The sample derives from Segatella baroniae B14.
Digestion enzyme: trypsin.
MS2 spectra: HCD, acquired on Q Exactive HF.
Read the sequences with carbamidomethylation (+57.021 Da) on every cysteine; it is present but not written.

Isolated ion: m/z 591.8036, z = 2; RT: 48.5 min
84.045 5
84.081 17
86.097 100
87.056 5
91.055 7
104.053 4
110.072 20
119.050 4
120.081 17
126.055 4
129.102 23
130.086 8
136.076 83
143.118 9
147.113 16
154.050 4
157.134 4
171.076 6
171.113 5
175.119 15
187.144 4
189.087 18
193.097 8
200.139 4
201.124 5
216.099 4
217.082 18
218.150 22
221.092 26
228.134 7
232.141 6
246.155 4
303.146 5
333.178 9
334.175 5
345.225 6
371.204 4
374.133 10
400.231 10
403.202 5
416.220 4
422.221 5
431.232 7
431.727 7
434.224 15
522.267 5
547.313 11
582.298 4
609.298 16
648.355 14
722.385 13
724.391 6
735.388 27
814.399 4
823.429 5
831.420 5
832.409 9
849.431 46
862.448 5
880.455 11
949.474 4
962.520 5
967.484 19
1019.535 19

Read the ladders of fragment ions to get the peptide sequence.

The precursor ion (m/z 591.8036, charge 2+) has a neutral mass of 1181.593 Da.

The y ladder begins at 19.018 (water plus a proton) and is read from the C-terminus:
y1 147.113: +128.095 = K
y2 218.150: +71.037 = A
y3 333.178: +115.028 = D
y4 434.224: +101.046 = T
y5 547.313: +113.089 = L/I
y6 648.355: +101.042 = T
y7 735.388: +87.033 = S
y8 849.431: +114.043 = N
y9 962.520: +113.089 = L/I
y10 1019.535: +57.015 = G
Delta mass, final y ion to intact peptide (MH+): 163.06 = Y

From the N-terminus, the b series, with one proton (1.007) as its origin:
b2 221.092: +220.085 = a gap consistent with G + Y
b3 334.175: +113.083 = L/I

The peptide YGINSTLTDAK is the match, with a theoretical mass of 1181.593 Da. The steps do not tell L from I, so the letters chosen there are not shown by the ladders.

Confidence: 0.99
Fragment ions:
| m/z | ion |
|---|---|
| 86.10 | L/I immonium |
| 136.08 | Y immonium |
| 849.43 | y8 |
| 735.39 | y7 |
| 221.09 | b2 |
| 129.10 | y1-H2O |
| 218.15 | y2 |
| 1019.54 | y10 |
| 217.08 | int. TD |
| 189.09 | int. ST |
| 84.08 | K-NH3 immonium |
| 147.11 | y1 |
| 434.22 | y4 |
| 648.36 | y6 |
| 547.31 | y5 |
| 143.12 | int. GI-CO |
| 333.18 | y3 |
| 193.10 | a2 |
| 130.09 | y1-NH3 |
| 228.13 | int. IN |
| 171.08 | int. ST-H2O |
| 962.52 | y9 |
| 334.18 | b3 |
| 201.12 | y2-NH3 |
| 87.06 | N immonium |
| 171.11 | int. GI |
| 831.42 | y8-H2O |
| 200.14 | y2-H2O |